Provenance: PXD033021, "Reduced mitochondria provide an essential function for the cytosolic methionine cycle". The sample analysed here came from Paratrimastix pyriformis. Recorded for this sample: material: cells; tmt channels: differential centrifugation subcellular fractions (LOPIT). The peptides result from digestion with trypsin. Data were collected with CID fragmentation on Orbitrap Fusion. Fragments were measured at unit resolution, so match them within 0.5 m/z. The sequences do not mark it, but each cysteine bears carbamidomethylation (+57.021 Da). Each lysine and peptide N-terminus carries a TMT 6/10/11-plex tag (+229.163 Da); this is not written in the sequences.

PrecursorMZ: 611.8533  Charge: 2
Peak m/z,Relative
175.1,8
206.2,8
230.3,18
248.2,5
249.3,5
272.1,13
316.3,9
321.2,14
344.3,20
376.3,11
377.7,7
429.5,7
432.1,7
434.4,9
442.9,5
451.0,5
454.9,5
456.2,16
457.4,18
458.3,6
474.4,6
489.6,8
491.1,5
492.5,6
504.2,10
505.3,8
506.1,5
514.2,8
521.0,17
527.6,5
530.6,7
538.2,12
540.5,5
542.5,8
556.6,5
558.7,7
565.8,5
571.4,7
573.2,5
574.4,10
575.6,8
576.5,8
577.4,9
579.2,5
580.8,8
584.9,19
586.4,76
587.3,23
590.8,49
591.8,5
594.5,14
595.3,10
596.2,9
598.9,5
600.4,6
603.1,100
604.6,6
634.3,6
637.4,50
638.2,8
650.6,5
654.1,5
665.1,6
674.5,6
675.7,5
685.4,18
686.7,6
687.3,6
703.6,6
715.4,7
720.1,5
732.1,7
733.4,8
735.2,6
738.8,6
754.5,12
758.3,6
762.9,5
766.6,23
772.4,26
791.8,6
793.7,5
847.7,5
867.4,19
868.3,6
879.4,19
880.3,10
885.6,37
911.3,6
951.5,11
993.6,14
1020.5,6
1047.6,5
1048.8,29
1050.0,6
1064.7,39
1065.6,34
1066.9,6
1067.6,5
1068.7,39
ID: NLEVSLYR
Probability: 0.99
Calculated monoisotopic mass: 1221.6920 Da; Matched intensity: 44%; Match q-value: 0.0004; Taxon: Paratrimastix pyriformis; Residues whose order the peaks leave open: none
Annotated peaks: y1 = 175.1 | a1 = 316.3 | y2-NH3 = 321.2 | b1 = 344.3 | y3-NH3 = 434.4 | b2 = 457.4 | b2 isotope = 458.3 | y4 = 538.2 | b3 = 586.4 | b3 isotope = 587.3 | prec-H2O++ = 603.1 | y5 = 637.4 | y5 isotope = 638.2 | b4 = 685.4 | b5-H2O = 754.5 | y6 = 766.6 | b5 = 772.4 | b6-H2O = 867.4 | b6-H2O isotope = 868.3 | y7 = 879.4 | y7 isotope = 880.3 | b6 = 885.6 | b7 = 1048.8